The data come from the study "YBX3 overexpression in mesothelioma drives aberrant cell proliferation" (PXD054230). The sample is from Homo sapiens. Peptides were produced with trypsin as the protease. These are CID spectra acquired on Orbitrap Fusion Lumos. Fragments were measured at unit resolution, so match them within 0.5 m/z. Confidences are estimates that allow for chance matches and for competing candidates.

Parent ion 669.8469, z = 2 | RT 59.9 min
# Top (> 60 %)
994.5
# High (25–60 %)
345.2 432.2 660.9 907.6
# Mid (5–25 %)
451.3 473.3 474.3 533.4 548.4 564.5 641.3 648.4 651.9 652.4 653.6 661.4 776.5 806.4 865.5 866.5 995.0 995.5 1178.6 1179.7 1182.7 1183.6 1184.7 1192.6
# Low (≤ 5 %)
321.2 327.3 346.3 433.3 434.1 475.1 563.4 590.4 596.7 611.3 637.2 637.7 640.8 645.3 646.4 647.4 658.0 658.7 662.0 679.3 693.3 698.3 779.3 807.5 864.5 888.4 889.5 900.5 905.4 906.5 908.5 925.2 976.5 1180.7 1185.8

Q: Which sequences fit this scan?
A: (tmtpro)-EQMLTSPTQ
Estimated confidence: 99%

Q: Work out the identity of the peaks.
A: 994.5: b6, 345.2: y3, 660.9: parent-H2O^2, 907.6: b5, 432.2: y4, 806.4: b4, 533.4: y5, 1192.6: b8, 908.5: b5 isotope, 327.3: y3-H2O, 976.5: b6-H2O, 693.3: b3, 807.5: b4 isotope, 888.4: y8-NH3, 433.3: y4 isotope, 905.4: y8

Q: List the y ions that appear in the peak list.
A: y3, y4, y5 and y8.

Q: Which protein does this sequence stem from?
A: Acylglycerol kinase, mitochondrial (AGK, Q53H12), residues 414 to 422.

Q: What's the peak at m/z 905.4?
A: The m/z 905.4 peak is y8, meaning the last 8 residues (QMLTSPTQ), charge 1+.

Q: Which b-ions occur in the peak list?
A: b3, b4, b5, b6 and b8.